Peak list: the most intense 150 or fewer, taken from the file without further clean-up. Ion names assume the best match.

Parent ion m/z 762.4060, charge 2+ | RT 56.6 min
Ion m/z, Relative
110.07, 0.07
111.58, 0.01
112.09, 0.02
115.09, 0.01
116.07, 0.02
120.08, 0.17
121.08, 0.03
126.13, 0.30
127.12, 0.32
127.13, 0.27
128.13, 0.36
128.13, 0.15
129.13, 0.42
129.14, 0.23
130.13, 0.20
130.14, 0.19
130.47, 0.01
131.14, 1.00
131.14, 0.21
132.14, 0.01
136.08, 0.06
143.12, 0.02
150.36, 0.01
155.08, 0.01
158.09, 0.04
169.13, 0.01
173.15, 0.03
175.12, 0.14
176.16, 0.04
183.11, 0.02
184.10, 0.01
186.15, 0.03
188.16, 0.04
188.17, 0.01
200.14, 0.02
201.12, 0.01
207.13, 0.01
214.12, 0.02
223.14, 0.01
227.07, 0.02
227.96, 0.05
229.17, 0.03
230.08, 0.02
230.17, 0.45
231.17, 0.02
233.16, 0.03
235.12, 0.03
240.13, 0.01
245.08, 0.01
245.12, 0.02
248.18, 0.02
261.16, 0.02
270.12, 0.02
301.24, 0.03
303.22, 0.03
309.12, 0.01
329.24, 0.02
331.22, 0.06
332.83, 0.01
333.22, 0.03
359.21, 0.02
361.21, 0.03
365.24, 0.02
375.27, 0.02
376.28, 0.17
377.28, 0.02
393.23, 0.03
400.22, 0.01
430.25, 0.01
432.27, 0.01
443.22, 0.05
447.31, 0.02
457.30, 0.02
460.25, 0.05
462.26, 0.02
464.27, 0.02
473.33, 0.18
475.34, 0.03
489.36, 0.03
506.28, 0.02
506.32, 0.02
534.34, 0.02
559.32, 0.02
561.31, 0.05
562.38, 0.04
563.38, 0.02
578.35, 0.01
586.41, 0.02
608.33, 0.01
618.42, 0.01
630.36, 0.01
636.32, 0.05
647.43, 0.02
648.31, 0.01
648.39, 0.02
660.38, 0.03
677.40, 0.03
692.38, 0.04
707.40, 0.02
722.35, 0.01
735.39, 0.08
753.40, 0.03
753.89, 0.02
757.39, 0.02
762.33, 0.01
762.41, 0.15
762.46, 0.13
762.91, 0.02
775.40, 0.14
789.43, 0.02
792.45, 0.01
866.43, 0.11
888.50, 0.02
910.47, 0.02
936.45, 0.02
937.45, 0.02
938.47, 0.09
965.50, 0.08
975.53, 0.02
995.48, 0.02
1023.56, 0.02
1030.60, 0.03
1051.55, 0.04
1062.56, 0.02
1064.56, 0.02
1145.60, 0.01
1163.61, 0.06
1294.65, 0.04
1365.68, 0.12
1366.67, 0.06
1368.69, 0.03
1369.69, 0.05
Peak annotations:
  112.09 imm. R-NH3
  126.13 tag reporter
  127.12 tag reporter
  127.13 tag reporter
  128.13 tag reporter
  128.13 tag reporter
  129.13 tag reporter
  129.14 tag reporter
  130.13 tag reporter
  130.14 tag reporter
  131.14 tag reporter
  131.14 tag reporter
  132.14 tag reporter 13C
  158.09 y1-NH3
  175.12 y1
  230.17 whole tag
  231.17 whole tag 13C
  245.12 y2-NH3
  333.22 a1
  361.21 b1
  443.22 y4-NH3
  460.25 y4
  462.26 b2
  559.32 y5
  608.33 a4
  636.32 b4
  707.40 a5
  735.39 b5
  753.40 precursor-H2O++
  753.89 precursor-NH3++
  762.41 precursor++
  762.91 precursor++ 13C
  789.43 y7
  866.43 b6
  888.50 y8
  965.50 b7
  975.53 y9
  1062.56 y10
  1064.56 b8
  1145.60 y11-H2O
  1163.61 y11
Top hit: [TMT6plex]-MTSSVMVVPTSR (0.90)
Formula: C61[13C]4H115N16[15N]O20S2; Calculated monoisotopic mass: 1522.8050 Da; Mass error: -5.0 ppm; Explained intensity: 64%; Bond coverage: 9 of 11; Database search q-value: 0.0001; Precursor neutral mass: 1522.797 Da

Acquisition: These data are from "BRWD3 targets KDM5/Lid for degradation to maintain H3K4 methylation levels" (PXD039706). The origin of the sample is Drosophila melanogaster. Experimental condition: material: embryos; time: 18-24 h after egg laying; extract: anti-HA immunoprecipitation; mixed conditions: BRWD3-HA IP and Oregon-R control IP, 3 replicates each. Proteins were subjected to digestion with trypsin. Instrument: Orbitrap Fusion; fragmentation: HCD.